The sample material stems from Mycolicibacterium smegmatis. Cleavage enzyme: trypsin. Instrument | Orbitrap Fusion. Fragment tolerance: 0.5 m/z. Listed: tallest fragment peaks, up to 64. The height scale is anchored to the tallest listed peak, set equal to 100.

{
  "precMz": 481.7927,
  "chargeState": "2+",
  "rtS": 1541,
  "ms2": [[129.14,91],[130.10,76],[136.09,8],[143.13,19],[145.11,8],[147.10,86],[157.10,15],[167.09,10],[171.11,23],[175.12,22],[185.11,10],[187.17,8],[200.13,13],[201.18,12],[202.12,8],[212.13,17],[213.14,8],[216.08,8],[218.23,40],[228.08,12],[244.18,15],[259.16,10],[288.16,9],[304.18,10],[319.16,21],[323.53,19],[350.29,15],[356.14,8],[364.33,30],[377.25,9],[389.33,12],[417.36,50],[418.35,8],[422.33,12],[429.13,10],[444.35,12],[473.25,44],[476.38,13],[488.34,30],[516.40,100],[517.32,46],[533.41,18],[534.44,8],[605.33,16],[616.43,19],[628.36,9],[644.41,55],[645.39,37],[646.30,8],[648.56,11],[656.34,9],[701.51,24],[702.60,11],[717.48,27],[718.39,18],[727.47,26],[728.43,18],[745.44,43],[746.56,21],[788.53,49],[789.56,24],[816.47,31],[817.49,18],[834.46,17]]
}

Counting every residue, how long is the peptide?
Peptide length = 8 residues.

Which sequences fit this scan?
{"RFLVQTAK": "99%"}

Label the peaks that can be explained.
{"a1+": 129.14, "y1+": 147.10, "y2-H2O+": 200.13, "y2+": 218.23, "b2+": 304.18, "y3+": 319.16, "a3+": 389.33, "b3+": 417.36, "b3+ isotope": 418.35, "b4+": 516.40, "b4+ isotope": 517.32, "a5+": 616.43, "b5+": 644.41, "a6+": 717.48, "b6-H2O+": 727.47, "b6+": 745.44, "b6+ isotope": 746.56, "b7+": 816.47, "b7+ isotope": 817.49}

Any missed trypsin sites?
The enzyme failed to cut after R1, giving a count of 1.

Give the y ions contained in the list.
y1, y2 and y3.

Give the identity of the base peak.
m/z: 516.40 | Ion: b4+ | Description: the first 4 residues (RFLV), charge 1+

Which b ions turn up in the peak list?
b2, b3, b4, b5, b6 and b7.